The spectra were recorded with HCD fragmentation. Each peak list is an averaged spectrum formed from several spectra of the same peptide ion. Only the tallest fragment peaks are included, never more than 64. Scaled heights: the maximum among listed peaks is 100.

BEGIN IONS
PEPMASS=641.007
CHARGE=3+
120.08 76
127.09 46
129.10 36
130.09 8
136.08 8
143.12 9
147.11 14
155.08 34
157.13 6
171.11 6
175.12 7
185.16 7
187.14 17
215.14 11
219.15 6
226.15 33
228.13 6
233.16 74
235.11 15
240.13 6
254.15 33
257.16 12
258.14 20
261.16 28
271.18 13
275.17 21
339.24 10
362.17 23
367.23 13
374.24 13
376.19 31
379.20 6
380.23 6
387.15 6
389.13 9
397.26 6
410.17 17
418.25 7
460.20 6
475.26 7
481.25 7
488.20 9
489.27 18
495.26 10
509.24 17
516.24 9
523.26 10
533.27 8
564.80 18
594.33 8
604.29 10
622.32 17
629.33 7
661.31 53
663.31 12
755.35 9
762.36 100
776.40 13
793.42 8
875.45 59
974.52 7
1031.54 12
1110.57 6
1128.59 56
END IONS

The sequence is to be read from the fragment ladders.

For precursor m/z 641.007 and charge 3+: neutral mass 1919.999 Da.

Reading the y ions from the C-terminus, with water plus a proton (19.018) as the start:
y1 147.11: +128.09 = K
y2 275.17: +128.06 = Q
y3 374.24: +99.07 = V
y4 489.27: +115.03 = D
y5 604.29: +115.02 = D
y6 661.31: +57.02 = G
y7 762.36: +101.05 = T
y8 875.45: +113.09 = L/I
y9 974.52: +99.07 = V
y10 1031.54: +57.02 = G
y11 1128.59: +97.05 = P
How far from the last y ion to MH+? 792.42 = a gap (residues unknown)

b series, read from the N-terminus, beginning at a proton (1.007):
b2 261.16: +260.15 = a gap, perhaps F + L/I
b3 376.19: +115.03 = D
b4 523.26: +147.07 = F
b5 622.32: +99.06 = V
b6 793.42: +171.10 = K(+43.01)

That gives [gap 260.15]DFVK(+43.01)PGVLTGDDVQK; these steps do not settle the rest. Each L may be isoleucine.

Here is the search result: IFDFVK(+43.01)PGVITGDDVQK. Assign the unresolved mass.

260.15: IF, 260.152 by calculation
The whole peptide comes to 1919.999 Da, against 1919.999 measured.

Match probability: 99%
Interpreted peaks: 147.11 = y1, 275.17 = y2, 374.24 = y3, 489.27 = y4, 604.29 = y5, 661.31 = y6, 762.36 = y7, 875.45 = y8, 974.52 = y9, 1031.54 = y10, 1128.59 = y11, 564.80 = y11 2+, 261.16 = b2, 376.19 = b3, 523.26 = b4, 622.32 = b5, 793.42 = b6, 129.10 = y1-H2O, 130.09 = y1-NH3, 257.16 = y2-H2O, 258.14 = y2-NH3, 1110.57 = y11-H2O, 776.40 = b6-NH3, 233.16 = a2, 495.26 = a4, 594.33 = a5, 127.09 = internal-PG-CO, 155.08 = internal-PG, 187.14 = internal-IT-CO, 215.14 = internal-IT, 228.13 = internal-VQ, 254.15 = internal-PGV, 271.18 = internal-VK(+43.01), 362.17 = internal-DFV, 367.23 = internal-PGVI, 387.15 = internal-GDDV, 389.13 = internal-TGDD, 410.17 = internal-FDF, 418.25 = internal-FVK(+43.01), 509.24 = internal-FDFV, 533.27 = internal-DFVK(+43.01), 120.08 = imm(F)